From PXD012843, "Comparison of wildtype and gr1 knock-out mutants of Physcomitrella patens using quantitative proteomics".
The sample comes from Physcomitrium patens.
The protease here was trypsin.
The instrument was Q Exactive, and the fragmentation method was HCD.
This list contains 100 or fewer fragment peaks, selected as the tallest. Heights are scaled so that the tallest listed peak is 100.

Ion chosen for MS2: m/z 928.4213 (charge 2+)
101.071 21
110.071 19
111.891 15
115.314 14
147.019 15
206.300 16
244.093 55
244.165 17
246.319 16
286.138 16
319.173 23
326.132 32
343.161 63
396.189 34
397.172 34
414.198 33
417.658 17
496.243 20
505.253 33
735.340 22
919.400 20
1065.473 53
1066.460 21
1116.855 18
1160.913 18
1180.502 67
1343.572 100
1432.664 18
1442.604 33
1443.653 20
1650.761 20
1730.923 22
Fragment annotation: 319.173 = y_3 +GSR, 505.253 = y_4 +W, 735.340 = y_6 +TE, 1065.473 = y_9 +GSW, 1180.502 = y_10 +D, 1343.572 = y_11 +Y, 244.093 = b_2 +QD, 343.161 = b_3 +V, 414.198 = b_4 +A, 326.132 = b_3-NH3, 396.189 = b_4-H2O, 397.172 = b_4-NH3, 496.243 = b_5-NH3, 101.071 = a_1, 286.138 = int(DVA)
Candidate peptides:
1) QDVAVYDGSWTEWGSR - secure, 99%
Modifications: none | Formula: C82H114N22O28 | Calculated mass: 1854.8173 Da | Precursor mass error: +5.8 ppm | Explained intensity: 66% | Protein: Sulfurtransferase (LOC112286790, A9SGZ1) | Location: 406-421 | Protein's organism: Physcomitrium patens | Neutral mass: 1854.828 Da